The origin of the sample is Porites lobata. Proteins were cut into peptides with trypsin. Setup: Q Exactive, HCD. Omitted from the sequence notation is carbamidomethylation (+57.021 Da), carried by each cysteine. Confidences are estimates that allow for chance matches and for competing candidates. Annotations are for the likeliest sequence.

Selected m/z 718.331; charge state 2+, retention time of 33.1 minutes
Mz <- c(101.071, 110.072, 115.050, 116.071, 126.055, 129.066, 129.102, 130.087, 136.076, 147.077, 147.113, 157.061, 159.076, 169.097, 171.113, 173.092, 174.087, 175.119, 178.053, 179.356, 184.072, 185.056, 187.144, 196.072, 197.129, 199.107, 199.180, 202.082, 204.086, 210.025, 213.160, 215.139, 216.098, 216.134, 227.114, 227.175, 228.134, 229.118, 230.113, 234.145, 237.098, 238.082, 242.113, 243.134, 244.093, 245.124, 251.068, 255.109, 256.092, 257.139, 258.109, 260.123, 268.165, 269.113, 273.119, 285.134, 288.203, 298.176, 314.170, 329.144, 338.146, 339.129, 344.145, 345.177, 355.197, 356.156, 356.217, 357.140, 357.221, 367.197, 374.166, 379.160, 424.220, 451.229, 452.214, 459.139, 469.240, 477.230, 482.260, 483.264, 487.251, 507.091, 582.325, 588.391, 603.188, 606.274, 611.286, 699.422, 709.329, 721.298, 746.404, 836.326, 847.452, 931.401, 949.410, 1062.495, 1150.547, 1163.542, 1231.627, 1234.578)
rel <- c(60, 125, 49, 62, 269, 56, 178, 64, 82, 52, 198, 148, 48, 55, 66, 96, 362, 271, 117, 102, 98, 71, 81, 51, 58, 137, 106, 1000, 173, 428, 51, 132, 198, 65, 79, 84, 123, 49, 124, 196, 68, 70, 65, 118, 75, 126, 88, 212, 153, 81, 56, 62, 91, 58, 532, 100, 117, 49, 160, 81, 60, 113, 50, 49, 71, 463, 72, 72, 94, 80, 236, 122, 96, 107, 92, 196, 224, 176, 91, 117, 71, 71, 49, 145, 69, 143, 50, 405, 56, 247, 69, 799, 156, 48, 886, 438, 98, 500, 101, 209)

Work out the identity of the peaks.
129.102 (y1-H2O) | 130.087 (y1-NH3) | 147.113 (y1) | 159.076 (SA internal) | 173.092 (AT internal) | 174.087 (a2) | 184.072 (b2-H2O) | 185.056 (b2-NH3) | 187.144 (TL-CO internal) | 197.129 (TL-H2O internal) | 199.180 (LI-CO internal) | 202.082 (b2) | 215.139 (TL internal) | 216.098 (EN-CO internal) | 216.134 (y2-H2O) | 227.175 (LI internal) | 229.118 (ID internal) | 234.145 (y2) | 242.113 (SAT-H2O internal) | 244.093 (EN internal) | 245.124 (a3) | 255.109 (b3-H2O) | 256.092 (b3-NH3) | 260.123 (SAT internal) | 273.119 (b3) | 344.145 (IDD internal) | 345.177 (y3-H2O) | 356.156 (b4-H2O) | 357.140 (b4-NH3) | 374.166 (b4) | 469.240 (b5-H2O) | 477.230 (y4) | 487.251 (b5) | 582.325 (b6-H2O) | 606.274 (y5) | 709.329 (prec-H2O 2+) | 721.298 (y6) | 836.326 (y7) | 931.401 (y8-H2O) | 949.410 (y8) | 1062.495 (y9) | 1163.542 (y10) | 1234.578 (y11)

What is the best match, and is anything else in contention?
NSATLIDDENESK, confident

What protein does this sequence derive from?
Lipase domain-containing protein (PLOB_00009455, A0ABN8QRH7), residues 1484 to 1496 (shared; other genes: 3).

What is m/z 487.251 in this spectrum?
mz=487.251; ion=b5; description=the first 5 residues (NSATL), charge 1+

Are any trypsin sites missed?
Zero.